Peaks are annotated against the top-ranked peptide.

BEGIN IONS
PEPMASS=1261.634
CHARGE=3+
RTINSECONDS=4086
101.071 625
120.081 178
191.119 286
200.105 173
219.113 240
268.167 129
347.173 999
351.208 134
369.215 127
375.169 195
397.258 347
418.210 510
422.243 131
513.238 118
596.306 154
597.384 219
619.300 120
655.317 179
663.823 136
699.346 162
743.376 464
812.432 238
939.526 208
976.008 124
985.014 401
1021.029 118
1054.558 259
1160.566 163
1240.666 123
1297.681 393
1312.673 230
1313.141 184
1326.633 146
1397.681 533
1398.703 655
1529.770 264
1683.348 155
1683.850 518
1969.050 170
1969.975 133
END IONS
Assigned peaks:
101.071 imm. Q
120.081 imm. F
191.119 a2
200.105 int(QA)
219.113 b2
268.167 int(PLG)
347.173 b3
369.215 int(PLGT)
397.258 y3
418.210 b4
596.306 int(PPSISN)
597.384 y5
699.346 b7
812.432 b8
939.526 y8
976.008 y19-H2O++
985.014 y19++
1054.558 y9
1160.566 b11
1240.666 y11
1297.681 y12
1529.770 y14
1683.348 y33++
1683.850 y16-H2O
Suggested sequence: AFQAPPSISNFPQGTEAAPLGTAMTGSVDENVSIHLK
Estimated confidence: fairly confident, 90%
Alternatives: -
Elemental formula: C166H260N44O55S
Cleavages seen: 14 of 36
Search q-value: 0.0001
Source protein: 2-oxoglutarate dehydrogenase, mitochondrial (KGD1, P20967)
Taxon: Saccharomyces cerevisiae
Neutral mass: 3781.880 Da
Order not fixed by the main ion series: A1-F2, P5-S7, S9-F11, P12-A18, P19-A23, M24-T25, S27-V28, E30-V32, S33-I34, H35-K37

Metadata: This one is from Saccharomyces cerevisiae. Recorded for this sample: material: mitochondria; genotype: wild type; method: Orbitrap Exploris 480, DDA positive mode. Proteins were subjected to digestion with trypsin. Note that fragmentation was by HCD.